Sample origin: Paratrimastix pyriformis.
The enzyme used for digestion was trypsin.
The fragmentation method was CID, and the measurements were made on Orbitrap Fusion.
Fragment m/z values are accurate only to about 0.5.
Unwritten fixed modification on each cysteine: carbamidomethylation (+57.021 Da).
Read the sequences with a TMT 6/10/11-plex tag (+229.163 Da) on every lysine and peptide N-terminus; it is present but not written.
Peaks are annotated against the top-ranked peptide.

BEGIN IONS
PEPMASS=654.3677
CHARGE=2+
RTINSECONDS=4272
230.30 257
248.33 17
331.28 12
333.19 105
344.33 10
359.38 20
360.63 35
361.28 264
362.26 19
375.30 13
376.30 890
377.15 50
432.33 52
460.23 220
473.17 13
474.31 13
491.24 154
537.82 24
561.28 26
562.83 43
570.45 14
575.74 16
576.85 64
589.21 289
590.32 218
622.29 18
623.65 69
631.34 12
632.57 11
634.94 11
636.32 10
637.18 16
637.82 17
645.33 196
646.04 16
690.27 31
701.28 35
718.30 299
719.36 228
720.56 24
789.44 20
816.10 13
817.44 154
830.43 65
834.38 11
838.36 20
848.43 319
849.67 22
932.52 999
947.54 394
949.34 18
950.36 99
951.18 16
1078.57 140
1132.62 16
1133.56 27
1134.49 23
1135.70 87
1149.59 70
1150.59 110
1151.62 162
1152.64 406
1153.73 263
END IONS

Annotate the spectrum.
ion	m/z
y1 +K	376.30
y2 +D	491.24
y3 +V	590.32
y4 +E	719.36
y4++	360.63
y5 +E	848.43
y6 +V	947.54
b1 +M	361.28
b2 +V	460.23
b3 +E	589.21
b4 +E	718.30
b5 +V	817.44
b6 +D	932.52
y5-H2O	830.43
a1	333.19
a2	432.33
a3	561.28
a4	690.27
a5	789.44
parent-H2O++	645.33
b1 13C	362.26
y1 13C	377.15

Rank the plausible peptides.
MVEEVDK
Confidence in the match: almost certain